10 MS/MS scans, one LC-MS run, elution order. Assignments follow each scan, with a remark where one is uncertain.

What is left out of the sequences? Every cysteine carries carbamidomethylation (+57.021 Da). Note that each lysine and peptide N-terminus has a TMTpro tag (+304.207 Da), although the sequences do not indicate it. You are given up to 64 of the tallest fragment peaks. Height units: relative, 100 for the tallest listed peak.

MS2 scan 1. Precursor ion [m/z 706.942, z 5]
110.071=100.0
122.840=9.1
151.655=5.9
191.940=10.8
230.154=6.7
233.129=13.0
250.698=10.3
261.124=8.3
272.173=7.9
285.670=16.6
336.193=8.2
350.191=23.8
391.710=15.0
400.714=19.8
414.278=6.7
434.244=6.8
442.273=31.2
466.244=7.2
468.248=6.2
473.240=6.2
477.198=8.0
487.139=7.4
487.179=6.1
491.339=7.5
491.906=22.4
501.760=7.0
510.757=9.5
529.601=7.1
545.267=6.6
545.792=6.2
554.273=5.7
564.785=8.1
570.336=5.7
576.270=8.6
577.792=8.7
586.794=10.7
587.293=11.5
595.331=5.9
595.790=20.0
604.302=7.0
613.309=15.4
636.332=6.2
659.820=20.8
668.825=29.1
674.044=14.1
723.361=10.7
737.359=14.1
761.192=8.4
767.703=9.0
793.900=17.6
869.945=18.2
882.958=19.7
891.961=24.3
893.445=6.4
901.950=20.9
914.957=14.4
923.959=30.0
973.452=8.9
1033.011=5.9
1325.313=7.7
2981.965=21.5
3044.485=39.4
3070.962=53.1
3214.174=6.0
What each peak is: 272.173 (y2), 466.244 (y8++), 501.760 (y9++), 442.273 (b1), 570.336 (b2), 285.670 (b2++), 350.191 (b3++), 400.714 (b4++), 510.757 (b6++), 554.273 (b7++), 668.825 (b9++), 737.359 (b10++), 491.906 (b10+++), 793.900 (b11++), 529.601 (b11+++), 923.959 (b13++), 434.244 (y8-CH4SO++), 586.794 (y11-H3PO4++), 636.332 (y12-H3PO4++), 391.710 (b4-H2O++), 473.240 (b5-H2O++), 595.790 (b8-H2O++), 659.820 (b9-H2O++), 914.957 (b13-H2O++), 414.278 (a1), 233.129 (internal PY-CO), 261.124 (internal PY), 477.198 (internal PYSE), 576.270 (internal PYSEV), 110.071 (immonium H), 587.293 (y11-H3PO4++ M+1)
ID: HQETYGSTQHLPYSEVVT[Phospho]SAPGTM[Oxidation]TRPR
Reliability: 0.50
Other contenders: HQETYGSTQHLPYSEVVTS[Phospho]APGTM[Oxidation]TRPR, probability 0.45
These differ only in where the modification sits.

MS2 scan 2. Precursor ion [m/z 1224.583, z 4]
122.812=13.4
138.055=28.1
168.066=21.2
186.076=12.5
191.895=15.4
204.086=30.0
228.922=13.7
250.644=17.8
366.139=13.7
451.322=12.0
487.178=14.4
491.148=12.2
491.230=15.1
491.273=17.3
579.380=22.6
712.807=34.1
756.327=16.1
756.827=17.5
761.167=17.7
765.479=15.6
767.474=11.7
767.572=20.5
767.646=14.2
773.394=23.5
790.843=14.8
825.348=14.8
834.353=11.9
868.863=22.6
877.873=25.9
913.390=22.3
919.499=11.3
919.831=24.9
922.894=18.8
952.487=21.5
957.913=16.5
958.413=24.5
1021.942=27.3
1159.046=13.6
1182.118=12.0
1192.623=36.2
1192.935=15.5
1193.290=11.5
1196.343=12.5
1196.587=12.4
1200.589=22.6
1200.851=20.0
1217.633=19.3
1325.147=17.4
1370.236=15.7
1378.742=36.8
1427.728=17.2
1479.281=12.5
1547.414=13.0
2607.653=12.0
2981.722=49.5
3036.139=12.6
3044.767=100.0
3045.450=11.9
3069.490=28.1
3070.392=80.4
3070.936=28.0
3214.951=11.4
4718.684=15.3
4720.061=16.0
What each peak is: 451.322 (y1), 579.380 (y2), 765.479 (y4), 773.394 (y12++), 1427.728 (y21++), 1378.742 (y21-H3PO4++), 790.843 (b13-NH3++), 834.353 (b14-NH3++), 877.873 (b15-NH3++), 913.390 (b16-NH3++)
ID: SHSSSSSSEENSSSSAAQPLLAGEKES[Phospho]PSSAADDHSVQK
Reliability: 0.55
Other contenders: another sequence or form, probability 0.45

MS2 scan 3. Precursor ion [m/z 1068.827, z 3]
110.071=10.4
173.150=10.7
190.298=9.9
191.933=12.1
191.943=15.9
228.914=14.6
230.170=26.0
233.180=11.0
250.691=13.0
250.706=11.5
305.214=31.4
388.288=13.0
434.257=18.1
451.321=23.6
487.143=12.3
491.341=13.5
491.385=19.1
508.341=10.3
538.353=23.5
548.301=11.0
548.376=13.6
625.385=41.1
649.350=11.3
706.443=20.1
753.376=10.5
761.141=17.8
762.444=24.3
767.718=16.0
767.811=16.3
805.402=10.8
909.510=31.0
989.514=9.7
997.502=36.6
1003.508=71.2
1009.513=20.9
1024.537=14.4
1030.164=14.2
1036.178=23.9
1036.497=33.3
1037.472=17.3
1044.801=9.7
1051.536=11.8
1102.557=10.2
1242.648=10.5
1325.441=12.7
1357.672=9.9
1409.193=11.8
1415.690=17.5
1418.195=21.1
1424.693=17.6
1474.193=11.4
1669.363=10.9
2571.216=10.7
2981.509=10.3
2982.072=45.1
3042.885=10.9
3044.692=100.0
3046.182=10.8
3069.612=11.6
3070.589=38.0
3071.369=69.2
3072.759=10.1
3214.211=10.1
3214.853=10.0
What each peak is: 451.321 (y1), 538.353 (y2), 625.385 (y3), 762.444 (y4), 909.510 (y5), 1024.537 (y6), 1242.648 (y8), 1357.672 (y9), 434.257 (b1), 548.301 (b2), 649.350 (b3), 1102.557 (y14-H3PO4++), 805.402 (b5-H3PO4), 753.376 (b8-H3PO4++), 110.071 (immonium H), 305.214 (cleaved tag)
ID: ENTSS[Phospho]TKS[Phospho]EDDFADFHSSK
Reliability: 0.35
Other contenders: ENTS[Phospho]STKS[Phospho]EDDFADFHSSK, probability 0.35; ENTSS[Phospho]T[Phospho]KSEDDFADFHSSK, probability 0.15; ENTS[Phospho]ST[Phospho]KSEDDFADFHSSK, probability 0.10
These differ only in where the modification sits.
From protein: Synergin gamma (Synrg, Q5SV85)
Species: Mus musculus

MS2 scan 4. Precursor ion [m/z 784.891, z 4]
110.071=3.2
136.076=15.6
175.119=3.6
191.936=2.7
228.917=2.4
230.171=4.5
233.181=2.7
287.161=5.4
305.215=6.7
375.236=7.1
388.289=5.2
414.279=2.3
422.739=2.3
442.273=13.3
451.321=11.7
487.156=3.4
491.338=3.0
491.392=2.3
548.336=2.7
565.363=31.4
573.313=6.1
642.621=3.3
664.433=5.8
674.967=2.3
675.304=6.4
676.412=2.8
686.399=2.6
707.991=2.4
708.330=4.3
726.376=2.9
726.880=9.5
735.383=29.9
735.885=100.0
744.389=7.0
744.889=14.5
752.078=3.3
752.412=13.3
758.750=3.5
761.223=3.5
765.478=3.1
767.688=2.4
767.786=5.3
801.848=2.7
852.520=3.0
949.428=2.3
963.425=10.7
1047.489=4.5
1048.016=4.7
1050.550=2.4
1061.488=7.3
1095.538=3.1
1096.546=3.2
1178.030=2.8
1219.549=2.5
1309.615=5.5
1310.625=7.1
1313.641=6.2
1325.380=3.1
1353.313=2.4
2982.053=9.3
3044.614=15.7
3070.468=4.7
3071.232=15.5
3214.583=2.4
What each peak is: 451.321 (y1), 565.363 (y2), 664.433 (y3), 765.478 (y4), 852.520 (y5), 442.273 (b1), 573.313 (b2), 287.161 (b2++), 686.399 (b3), 801.848 (b10++), 963.425 (b13++), 642.621 (b13+++), 674.967 (b14+++), 1061.488 (b15++), 707.991 (b15+++), 548.336 (y2-NH3), 1178.030 (b17-NH3++), 414.279 (a1), 110.071 (immonium H), 136.076 (immonium Y), 305.215 (cleaved tag), 708.330 (b15+++ M+1)
ID: HMLGEDDY[Phospho]TRPPEPVYSTVNK
Reliability: 0.90
Other contenders: HMLGEDDYT[Phospho]RPPEPVYSTVNK, probability 0.05
These differ only in where the modification sits.
Monoisotopic mass: 3135.5233 Da
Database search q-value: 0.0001
From protein: Disks large homolog 2 (Dlg2, Q91XM9)
Species: Mus musculus

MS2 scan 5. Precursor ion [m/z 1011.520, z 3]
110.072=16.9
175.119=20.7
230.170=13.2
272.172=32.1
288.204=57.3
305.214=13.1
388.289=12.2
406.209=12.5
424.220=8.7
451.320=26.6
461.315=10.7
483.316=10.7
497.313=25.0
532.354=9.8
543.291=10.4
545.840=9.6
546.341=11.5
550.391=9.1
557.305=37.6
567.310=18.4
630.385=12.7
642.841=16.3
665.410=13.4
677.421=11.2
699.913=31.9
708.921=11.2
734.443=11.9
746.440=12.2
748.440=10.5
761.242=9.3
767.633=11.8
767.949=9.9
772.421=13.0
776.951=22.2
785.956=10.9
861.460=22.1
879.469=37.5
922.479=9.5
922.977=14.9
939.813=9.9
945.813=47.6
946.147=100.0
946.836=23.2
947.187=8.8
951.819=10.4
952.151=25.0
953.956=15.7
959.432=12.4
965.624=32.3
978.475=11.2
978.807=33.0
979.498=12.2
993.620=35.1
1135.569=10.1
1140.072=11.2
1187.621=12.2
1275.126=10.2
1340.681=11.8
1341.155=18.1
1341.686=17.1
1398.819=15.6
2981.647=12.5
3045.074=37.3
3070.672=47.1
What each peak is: 175.119 (y1), 272.172 (y2), 543.291 (y5), 879.469 (y9), 461.315 (b1), 532.354 (b2), 993.620 (b7), 497.313 (b7++), 545.840 (b8++), 665.410 (b11++), 861.460 (y9-H2O), 1187.621 (y13-H3PO4), 642.841 (y14-H3PO4++), 1341.686 (y15-H3PO4), 1398.819 (b12-H3PO4), 699.913 (b12-H3PO4++), 748.440 (b13-H3PO4++), 776.951 (b14-H3PO4++), 965.624 (a7), 424.220 (internal PAAPS), 305.214 (cleaved tag), 546.341 (b8++ M+1)
ID: RAPPGPLPPAAS[Phospho]PGPPAAS[Phospho]PPAAPSSPR
Reliability: 0.90
Monoisotopic mass: 3031.5007 Da
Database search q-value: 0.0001
From protein: Potassium/sodium hyperpolarization-activated cyclic nucleotide-gated channel 2 (Hcn2, O88703)
Species: Mus musculus

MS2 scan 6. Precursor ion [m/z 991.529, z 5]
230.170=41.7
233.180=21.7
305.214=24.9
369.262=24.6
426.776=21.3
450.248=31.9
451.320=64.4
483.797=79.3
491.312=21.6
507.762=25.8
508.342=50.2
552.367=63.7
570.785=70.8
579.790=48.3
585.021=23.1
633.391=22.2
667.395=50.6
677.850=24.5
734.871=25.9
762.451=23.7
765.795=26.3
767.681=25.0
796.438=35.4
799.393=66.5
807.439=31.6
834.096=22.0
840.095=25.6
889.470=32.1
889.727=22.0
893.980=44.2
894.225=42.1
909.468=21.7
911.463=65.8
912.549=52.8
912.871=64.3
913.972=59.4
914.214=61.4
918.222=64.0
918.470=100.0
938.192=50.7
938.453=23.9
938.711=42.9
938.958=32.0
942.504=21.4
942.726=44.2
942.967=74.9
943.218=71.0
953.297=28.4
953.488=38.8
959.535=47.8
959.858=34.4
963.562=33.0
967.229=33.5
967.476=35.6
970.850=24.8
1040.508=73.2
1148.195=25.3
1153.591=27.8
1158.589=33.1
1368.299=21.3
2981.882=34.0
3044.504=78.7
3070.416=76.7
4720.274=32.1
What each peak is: 451.320 (y1), 508.342 (y2), 633.391 (b3), 450.248 (b5++), 507.762 (b6++), 579.790 (b8++), 677.850 (b10++), 734.871 (b11++), 799.393 (b12++), 491.312 (y2-NH3), 570.785 (b8-H2O++), 305.214 (cleaved tag)
ID: ITNHEDGSPVNEPNETT[Phospho]PLTEPEKLPLKEENGK
Reliability: 0.55
Other contenders: ITNHEDGSPVNEPNET[Phospho]TPLTEPEKLPLKEENGK, probability 0.15; ITNHEDGSPVNEPNETTPLT[Phospho]EPEKLPLKEENGK, probability 0.15
These differ only in where the modification sits.
From protein: Neural cell adhesion molecule 2 (Ncam2, O35136)
Species: Mus musculus

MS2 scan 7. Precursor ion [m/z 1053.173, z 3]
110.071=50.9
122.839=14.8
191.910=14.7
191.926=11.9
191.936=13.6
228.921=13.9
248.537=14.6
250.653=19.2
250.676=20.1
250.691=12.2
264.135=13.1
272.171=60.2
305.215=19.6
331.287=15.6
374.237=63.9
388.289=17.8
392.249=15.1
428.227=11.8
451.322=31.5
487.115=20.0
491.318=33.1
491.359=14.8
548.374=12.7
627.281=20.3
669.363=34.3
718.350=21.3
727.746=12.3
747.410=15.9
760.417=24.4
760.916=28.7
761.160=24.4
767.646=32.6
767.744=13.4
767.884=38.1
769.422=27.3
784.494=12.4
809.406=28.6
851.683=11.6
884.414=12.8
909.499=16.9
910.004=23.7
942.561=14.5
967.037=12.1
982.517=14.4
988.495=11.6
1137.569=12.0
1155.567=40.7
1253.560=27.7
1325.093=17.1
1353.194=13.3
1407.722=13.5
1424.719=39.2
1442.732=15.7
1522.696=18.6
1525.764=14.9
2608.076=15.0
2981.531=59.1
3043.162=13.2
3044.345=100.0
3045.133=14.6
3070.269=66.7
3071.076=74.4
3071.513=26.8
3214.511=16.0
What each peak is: 272.171 (y2), 1253.560 (y10), 627.281 (y10++), 1522.696 (y13), 392.249 (b1), 718.350 (b11++), 767.884 (b12++), 428.227 (y4-H3PO4), 1424.719 (y13-H3PO4), 1525.764 (y14-H3PO4), 784.494 (b5-H3PO4), 942.561 (b7-H3PO4), 669.363 (b11-H3PO4++), 769.422 (b13-H3PO4++), 809.406 (b13-H2O++), 110.071 (immonium H), 305.215 (cleaved tag)
ID: SPLLS[Phospho]ASHSGNVTPTAPPYLQESS[Phospho]PR
Reliability: 0.50
Other contenders: SPLLSAS[Phospho]HSGNVTPTAPPYLQESS[Phospho]PR, probability 0.15; SPLLS[Phospho]ASHSGNVTPTAPPYLQES[Phospho]SPR, probability 0.10; S[Phospho]PLLSASHSGNVTPTAPPYLQESS[Phospho]PR, probability 0.05; another sequence or form, probability 0.20
These differ only in where the modification sits.
From protein: Type 2 phosphatidylinositol 4,5-bisphosphate 4-phosphatase (Pip4p2, Q9CZX7)
Species: Mus musculus

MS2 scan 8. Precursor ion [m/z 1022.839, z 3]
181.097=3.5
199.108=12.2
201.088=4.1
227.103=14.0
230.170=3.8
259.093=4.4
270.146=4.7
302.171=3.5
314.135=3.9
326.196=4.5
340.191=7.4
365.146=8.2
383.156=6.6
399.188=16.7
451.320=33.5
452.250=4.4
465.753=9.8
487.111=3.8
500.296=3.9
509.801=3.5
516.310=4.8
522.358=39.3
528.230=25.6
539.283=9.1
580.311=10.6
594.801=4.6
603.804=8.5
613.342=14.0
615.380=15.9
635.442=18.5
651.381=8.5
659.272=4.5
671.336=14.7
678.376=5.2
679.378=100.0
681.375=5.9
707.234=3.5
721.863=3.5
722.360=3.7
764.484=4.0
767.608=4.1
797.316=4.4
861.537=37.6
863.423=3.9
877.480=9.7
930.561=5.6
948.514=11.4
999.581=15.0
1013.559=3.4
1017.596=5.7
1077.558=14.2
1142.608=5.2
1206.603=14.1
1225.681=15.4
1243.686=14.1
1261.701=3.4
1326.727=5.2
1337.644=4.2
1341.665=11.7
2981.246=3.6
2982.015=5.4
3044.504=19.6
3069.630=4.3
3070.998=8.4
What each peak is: 451.320 (y1), 522.358 (y2), 635.442 (y3), 764.484 (y4), 861.537 (y5), 1341.665 (y9), 671.336 (y9++), 721.863 (y10++), 452.250 (b1), 580.311 (b2), 679.378 (b3), 877.480 (b5), 948.514 (b6), 1077.558 (b7), 1206.603 (b8), 1337.644 (b9), 930.561 (y6-H3PO4), 1017.596 (y7-H3PO4), 1243.686 (y9-H3PO4), 516.310 (b2-CH4SO), 615.380 (b3-CH4SO), 1013.559 (b7-CH4SO), 1142.608 (b8-CH4SO), 651.381 (a3), 181.097 (internal PT-H2O), 199.108 (internal PT), 201.088 (internal AE), 227.103 (internal PE), 259.093 (internal EE), 270.146 (internal PTA), 302.171 (internal SLT), 314.135 (internal PES), 399.188 (internal PTAE), 528.230 (internal PTAEE), 659.272 (internal PTAEEM), 707.234 (internal PESS[Phospho]PE), 722.360 (y10++ M+1)
ID: M[Oxidation]QVPTAEEMSSLTPESS[Phospho]PELAK
Reliability: 0.95
Monoisotopic mass: 3065.4835 Da
From protein: Serine/threonine-protein kinase BRSK1 (Brsk1, Q5RJI5)
Species: Mus musculus

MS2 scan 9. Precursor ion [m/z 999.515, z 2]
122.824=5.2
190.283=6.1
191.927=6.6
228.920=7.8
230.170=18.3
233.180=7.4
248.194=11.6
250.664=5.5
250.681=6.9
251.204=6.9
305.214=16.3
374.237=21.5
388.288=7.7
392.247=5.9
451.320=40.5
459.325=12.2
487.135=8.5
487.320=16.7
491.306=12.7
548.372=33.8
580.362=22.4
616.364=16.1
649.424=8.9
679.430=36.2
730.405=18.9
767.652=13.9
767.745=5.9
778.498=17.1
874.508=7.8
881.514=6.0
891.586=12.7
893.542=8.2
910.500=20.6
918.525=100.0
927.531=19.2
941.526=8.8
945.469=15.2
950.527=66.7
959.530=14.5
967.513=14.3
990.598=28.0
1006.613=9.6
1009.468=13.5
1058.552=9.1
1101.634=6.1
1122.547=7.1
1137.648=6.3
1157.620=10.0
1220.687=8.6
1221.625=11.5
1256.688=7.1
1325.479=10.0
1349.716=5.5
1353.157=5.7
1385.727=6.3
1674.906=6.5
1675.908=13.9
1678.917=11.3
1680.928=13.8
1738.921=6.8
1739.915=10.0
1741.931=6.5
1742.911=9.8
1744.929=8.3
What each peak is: 451.320 (y1), 580.362 (y2), 679.430 (y3), 778.498 (y4), 891.586 (y5), 1006.613 (y6), 1137.648 (y7), 1220.687 (y8-CH4SO), 487.320 (b2-H3PO4), 616.364 (b3-H3PO4), 1009.468 (b6-H3PO4), 1122.547 (b7-H3PO4), 1221.625 (b8-H3PO4), 950.527 (parent-H3PO4++), 967.513 (parent-CH4SO++), 305.214 (cleaved tag)
ID: S[Phospho]IEM[Oxidation]MDIVVEK
Reliability: 0.95
Monoisotopic mass: 1997.0111 Da
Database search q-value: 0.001
From protein: Potassium voltage-gated channel subfamily B member 1 (Kcnb1, Q03717)
Species: Mus musculus

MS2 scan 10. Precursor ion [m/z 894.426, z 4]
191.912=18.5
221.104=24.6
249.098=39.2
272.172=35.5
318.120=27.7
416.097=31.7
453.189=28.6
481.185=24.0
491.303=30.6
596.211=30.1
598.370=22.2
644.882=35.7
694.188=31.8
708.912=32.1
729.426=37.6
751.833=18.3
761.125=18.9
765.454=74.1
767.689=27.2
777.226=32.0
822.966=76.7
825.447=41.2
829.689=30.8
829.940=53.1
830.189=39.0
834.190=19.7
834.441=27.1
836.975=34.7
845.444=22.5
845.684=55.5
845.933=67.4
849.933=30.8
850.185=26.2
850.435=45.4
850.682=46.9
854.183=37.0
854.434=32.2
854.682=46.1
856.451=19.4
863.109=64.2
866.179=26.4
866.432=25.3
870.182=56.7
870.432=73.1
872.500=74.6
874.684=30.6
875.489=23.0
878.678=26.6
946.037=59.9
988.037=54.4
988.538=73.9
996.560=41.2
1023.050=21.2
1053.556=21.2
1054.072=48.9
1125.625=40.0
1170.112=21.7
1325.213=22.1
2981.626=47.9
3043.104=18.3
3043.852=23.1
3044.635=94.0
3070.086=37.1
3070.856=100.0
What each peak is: 729.426 (y7), 1125.625 (y11), 825.447 (y16++), 988.037 (y19++), 751.833 (b10-H3PO4++), 988.538 (y19++ M+1)
ID: RGS[Phospho]MNNEM[Oxidation]LS[Phospho]PEVGPVRDPLADGVEVLGR
Reliability: 0.35
Other contenders: RGS[Phospho]M[Oxidation]NNEMLS[Phospho]PEVGPVRDPLADGVEVLGR, probability 0.25; another sequence or form, probability 0.40
These differ only in where the modification sits.

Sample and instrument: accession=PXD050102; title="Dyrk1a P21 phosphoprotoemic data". Sample species: Mus musculus. Whole brains snap-frozen, trypsin-digested, fractionated by solid-phase extraction; phosphopeptides enriched by site-specific antibody immunoaffinity (protein A beads); LC-MS/MS on Orbitrap Fusion. Conditions of this sample: material: whole brain; time: postnatal day 21; extract: phosphopeptide immunoaffinity enrichment. Digestion was done with trypsin. For these measurements the instrument was Orbitrap Fusion and fragmentation was done by HCD.